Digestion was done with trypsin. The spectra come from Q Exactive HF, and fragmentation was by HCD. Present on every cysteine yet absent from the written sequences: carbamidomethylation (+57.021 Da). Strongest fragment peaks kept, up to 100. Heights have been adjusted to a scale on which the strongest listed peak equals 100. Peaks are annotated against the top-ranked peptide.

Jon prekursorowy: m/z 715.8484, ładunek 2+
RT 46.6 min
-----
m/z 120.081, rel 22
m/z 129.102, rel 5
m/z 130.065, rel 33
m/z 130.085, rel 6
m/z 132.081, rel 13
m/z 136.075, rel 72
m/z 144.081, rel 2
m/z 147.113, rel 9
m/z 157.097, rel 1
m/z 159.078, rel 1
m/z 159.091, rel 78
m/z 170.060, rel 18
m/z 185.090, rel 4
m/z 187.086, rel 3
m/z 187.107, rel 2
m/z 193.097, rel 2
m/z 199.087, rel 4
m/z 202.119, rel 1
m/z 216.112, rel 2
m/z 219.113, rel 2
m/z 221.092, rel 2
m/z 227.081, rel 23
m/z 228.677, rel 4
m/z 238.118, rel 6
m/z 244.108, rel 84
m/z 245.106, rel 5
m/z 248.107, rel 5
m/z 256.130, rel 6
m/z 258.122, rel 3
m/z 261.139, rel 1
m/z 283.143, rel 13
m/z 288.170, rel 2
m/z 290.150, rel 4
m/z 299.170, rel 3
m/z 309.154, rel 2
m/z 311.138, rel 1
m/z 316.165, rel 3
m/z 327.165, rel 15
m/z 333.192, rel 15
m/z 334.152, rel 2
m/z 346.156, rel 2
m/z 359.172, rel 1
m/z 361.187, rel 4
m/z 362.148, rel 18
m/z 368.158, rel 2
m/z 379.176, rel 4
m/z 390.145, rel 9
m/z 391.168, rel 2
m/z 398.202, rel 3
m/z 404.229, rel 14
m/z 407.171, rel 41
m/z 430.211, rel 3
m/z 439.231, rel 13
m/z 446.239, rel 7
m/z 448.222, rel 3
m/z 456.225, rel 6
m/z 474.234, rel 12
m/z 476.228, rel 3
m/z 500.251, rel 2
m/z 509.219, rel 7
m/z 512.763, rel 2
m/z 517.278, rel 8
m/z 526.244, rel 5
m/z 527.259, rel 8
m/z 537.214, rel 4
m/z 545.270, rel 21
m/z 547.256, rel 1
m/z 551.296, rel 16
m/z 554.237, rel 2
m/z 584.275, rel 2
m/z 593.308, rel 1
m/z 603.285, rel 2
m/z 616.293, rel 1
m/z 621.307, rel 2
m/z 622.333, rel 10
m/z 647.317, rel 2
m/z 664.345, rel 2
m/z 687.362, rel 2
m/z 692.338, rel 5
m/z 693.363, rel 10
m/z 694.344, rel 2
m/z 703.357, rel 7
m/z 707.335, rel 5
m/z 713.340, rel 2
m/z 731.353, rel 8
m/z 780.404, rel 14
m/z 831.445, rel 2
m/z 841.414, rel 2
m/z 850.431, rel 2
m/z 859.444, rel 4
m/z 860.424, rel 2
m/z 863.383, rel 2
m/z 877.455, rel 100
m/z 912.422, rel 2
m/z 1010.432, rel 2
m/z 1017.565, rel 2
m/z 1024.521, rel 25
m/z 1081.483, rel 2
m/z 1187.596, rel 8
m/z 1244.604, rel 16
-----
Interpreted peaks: 147.113 y1 +K; 333.192 y2 +W; 404.229 y3 +A; 551.296 y4 +F; 622.333 y5 +A; 780.404 y7 +SA; 877.455 y8 +P; 439.231 y8^2+; 1024.521 y9 +F; 512.763 y9^2+; 1187.596 y10 +Y; 1244.604 y11 +G; 244.108 b2 +WG; 407.171 b3 +Y; 554.237 b4 +F; 129.102 y1-H2O; 130.085 y1-NH3; 316.165 y2-NH3; 859.444 y8-H2O; 860.424 y8-NH3; 216.112 a2; 379.176 a3; 526.244 a4; 707.335 precursor-NH3^2+; 157.097 PS-CO internal; 159.078 SA internal; 185.090 PS internal; 193.097 GY-CO internal; 219.113 AF internal; 221.092 GY internal; 238.118 PSA-H2O internal; 256.130 PSA internal; 258.122 AW internal; 283.143 YF-CO internal; 290.150 AAF internal; 311.138 YF internal; 327.165 PSAA internal; 361.187 AAFA internal; 368.158 GYF internal; 474.234 PSAAF internal; 476.228 AFAW internal; 545.270 PSAAFA internal; 120.081 immonium F; 136.075 immonium Y; 159.091 immonium W
Peptide call: WGYFPSAAFAWK (prob. 99%)
PTMs: none
Calculated mass: 1429.6819 Da
Mass error: +0.2 ppm
Backbone bonds with an ion: 10 of 11
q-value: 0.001
Observed mass: 1429.682 Da
Residues whose order the peaks leave open: S6-A7